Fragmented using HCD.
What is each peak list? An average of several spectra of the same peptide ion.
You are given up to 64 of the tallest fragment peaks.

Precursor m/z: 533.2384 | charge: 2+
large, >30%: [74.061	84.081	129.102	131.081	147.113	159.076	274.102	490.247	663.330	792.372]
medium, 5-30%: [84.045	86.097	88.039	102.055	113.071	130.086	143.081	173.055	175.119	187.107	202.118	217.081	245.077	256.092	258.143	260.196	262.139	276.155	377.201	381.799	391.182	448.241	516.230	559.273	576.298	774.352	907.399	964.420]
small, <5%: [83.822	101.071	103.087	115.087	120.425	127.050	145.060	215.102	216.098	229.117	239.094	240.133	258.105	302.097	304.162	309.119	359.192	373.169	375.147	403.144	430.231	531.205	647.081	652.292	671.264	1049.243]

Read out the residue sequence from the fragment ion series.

The precursor ion (m/z 533.2384, charge 2+) has a neutral mass of 1064.462 Da.

Take water plus a proton (19.018) as the start and read the y series from the C-terminus:
y1 147.113: +128.095 = K
y2 276.155: +129.042 = E
y3 377.201: +101.046 = T
y4 448.241: +71.040 = A
y5 576.298: +128.057 = Q
y6 663.330: +87.032 = S
y7 792.372: +129.042 = E
y8 907.399: +115.027 = D
y9 964.420: +57.021 = G
Delta mass, final y ion to intact peptide (MH+): 101.05 = T

Stepping through the b ions from the N-terminus, beginning from a proton (1.007):
b2 159.076: +158.069 = maybe A + S, or G + T; order not shown
b3 274.102: +115.026 = D
b4 403.144: +129.042 = E

The peptide comes out as TGDESQATEK, calculated mass 1064.462 Da.

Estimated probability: 99%
Fragment assignments:
* 74.06 = a1
* 84.05 = imm E-18
* 84.08 = imm K-17
* 88.04 = imm D
* 101.07 = imm Q
* 102.06 = imm E
* 129.10 = y1-18
* 130.09 = y1-17
* 131.08 = a2
* 145.06 = GD-28 internal
* 147.11 = y1
* 159.08 = b2
* 173.06 = GD internal
* 216.10 = SQ internal
* 217.08 = ES internal
* 245.08 = DE internal
* 256.09 = b3-18
* 258.14 = y2-18
* 274.10 = b3
* 276.16 = y2
* 302.10 = GDE internal
* 359.19 = y3-18
* 375.15 = a4
* 377.20 = y3
* 403.14 = b4
* 430.23 = y4-18
* 448.24 = y4
* 559.27 = y5-17
* 576.30 = y5
* 663.33 = y6
* 671.26 = b7-18
* 792.37 = y7
* 907.40 = y8
* 964.42 = y9